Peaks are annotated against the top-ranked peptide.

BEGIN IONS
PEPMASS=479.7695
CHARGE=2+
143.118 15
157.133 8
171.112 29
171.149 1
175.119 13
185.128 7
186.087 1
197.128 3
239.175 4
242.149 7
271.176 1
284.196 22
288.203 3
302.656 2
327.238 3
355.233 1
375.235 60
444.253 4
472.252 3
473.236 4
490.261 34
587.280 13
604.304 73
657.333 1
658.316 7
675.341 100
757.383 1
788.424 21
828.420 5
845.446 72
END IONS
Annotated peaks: 175.119 y1 +R, 288.203 y2 +L, 375.235 y3 +S, 490.261 y4 +D, 604.304 y5 +N, 302.656 y5^2, 675.341 y6 +A, 788.424 y7 +I, 171.112 b2 +GI, 284.196 b3 +I, 355.233 b4 +A, 271.176 y2-NH3, 472.252 y4-H2O, 473.236 y4-NH3, 587.280 y5-NH3, 657.333 y6-H2O, 658.316 y6-NH3, 143.118 a2, 327.238 a4, 157.133 int. IA-CO, 185.128 int. IA, 186.087 int. AN
Peptide candidates: {"GIIANDSLR": "70%"}
Neutral mass: 957.524 Da

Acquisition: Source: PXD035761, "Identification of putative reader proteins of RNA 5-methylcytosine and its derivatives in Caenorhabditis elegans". This one is from Caenorhabditis elegans. Experimental condition: material: whole worm lysate, RNA bait pulldown; time: gravid adult; medium: NGM plates with E. coli HB101. Digestion was done with trypsin. Measurements were performed with Q Exactive as the instrument. Multiply charged fragments may be listed at their singly charged m/z, since the data were charge-deconvoluted.